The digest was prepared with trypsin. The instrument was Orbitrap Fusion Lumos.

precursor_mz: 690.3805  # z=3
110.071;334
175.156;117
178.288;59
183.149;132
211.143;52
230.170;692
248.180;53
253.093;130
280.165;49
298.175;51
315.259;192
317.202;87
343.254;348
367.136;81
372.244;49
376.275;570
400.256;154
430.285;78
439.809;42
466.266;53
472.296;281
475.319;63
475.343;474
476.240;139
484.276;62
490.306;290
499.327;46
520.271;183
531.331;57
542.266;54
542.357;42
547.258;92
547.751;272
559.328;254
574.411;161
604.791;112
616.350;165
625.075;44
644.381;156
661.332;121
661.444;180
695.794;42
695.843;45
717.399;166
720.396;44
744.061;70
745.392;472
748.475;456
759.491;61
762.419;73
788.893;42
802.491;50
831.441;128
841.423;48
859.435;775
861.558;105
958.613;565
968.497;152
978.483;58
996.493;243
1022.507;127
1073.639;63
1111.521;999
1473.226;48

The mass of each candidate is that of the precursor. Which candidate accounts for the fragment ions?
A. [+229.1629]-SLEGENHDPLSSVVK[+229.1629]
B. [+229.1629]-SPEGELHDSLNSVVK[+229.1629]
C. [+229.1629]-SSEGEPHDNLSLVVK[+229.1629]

A fits best. The counts of b and y ions that match are 18 for A, 5 for B and 4 for C.

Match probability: 99%
Peak annotations:
110.071: H immonium
183.149: internal-PL-CO
211.143: internal-PL
230.170: whole tag
253.093: internal-HD
280.165: internal-PLS-H2O
298.175: internal-PLS
317.202: b1
367.136: internal-NHD
376.275: y1
430.285: b2
475.343: y2
484.276: internal-PLSSV
531.331: a3
547.258: b8-H2O²⁺
547.751: b8-NH3²⁺
559.328: b3
574.411: y3
604.791: b9²⁺
616.350: b4
661.332: b10²⁺
661.444: y4
695.843: b11-H2O²⁺
717.399: a5
745.392: b5
748.475: y5
788.893: b13-H2O²⁺
831.441: a6
841.423: b6-H2O
859.435: b6
861.558: y6
958.613: y7
968.497: a7
978.483: b7-H2O
996.493: b7
1073.639: y8
1111.521: b8